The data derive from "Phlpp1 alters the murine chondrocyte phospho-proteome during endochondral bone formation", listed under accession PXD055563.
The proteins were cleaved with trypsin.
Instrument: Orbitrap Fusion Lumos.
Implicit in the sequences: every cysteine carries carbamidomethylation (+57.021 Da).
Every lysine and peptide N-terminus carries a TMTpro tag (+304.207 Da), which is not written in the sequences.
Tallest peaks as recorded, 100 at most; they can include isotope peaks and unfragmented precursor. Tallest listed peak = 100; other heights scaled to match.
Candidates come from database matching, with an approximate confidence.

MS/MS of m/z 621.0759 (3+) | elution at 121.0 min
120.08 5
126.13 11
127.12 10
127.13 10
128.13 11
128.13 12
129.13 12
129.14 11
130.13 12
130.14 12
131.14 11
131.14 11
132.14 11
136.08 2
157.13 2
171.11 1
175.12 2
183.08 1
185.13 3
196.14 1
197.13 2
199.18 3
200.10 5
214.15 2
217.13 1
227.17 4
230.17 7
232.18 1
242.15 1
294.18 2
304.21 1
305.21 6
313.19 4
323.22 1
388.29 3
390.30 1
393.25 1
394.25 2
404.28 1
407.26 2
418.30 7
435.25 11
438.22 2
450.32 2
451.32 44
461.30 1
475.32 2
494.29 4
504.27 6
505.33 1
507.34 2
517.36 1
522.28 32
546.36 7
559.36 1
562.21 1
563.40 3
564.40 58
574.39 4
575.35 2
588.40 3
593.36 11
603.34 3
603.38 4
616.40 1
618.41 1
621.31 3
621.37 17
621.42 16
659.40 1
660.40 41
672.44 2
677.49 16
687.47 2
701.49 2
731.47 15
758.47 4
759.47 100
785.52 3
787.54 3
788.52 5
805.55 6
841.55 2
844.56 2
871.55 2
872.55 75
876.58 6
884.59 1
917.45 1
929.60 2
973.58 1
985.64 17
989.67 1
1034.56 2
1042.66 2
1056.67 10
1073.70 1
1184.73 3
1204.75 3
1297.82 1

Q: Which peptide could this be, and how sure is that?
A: LQGGVLLAQILK
How sure: 99%

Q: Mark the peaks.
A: 126.13 reporter, 127.12 reporter, 127.13 reporter, 128.13 reporter, 128.13 reporter, 129.13 reporter, 129.14 reporter, 130.13 reporter, 130.14 reporter, 131.14 reporter, 131.14 reporter, 132.14 reporter, 157.13 int(LA-CO), 185.13 int(LA), 199.18 int(LL-CO), 200.10 int(AQ), 214.15 int(QI-CO), 227.17 int(LL), 242.15 int(QI), 305.21 whole tag, 313.19 int(LAQ), 390.30 a1, 418.30 b1, 451.32 y1, 546.36 b2, 564.40 y2, 603.38 b3, 660.40 b4, 677.49 y3, 731.47 a5, 759.47 b5, 787.54 y4-H2O, 788.52 y4-NH3, 805.55 y4, 844.56 a6, 872.55 b6, 876.58 y5, 985.64 b7, 989.67 y6, 1056.67 b8, 1184.73 b9, 1297.82 b10

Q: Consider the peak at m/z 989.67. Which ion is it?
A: m/z 989.67 = y6; the last 6 residues (LAQILK), charge 1+.

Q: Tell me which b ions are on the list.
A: b1, b2, b3, b4, b5, b6, b7, b8, b9 and b10.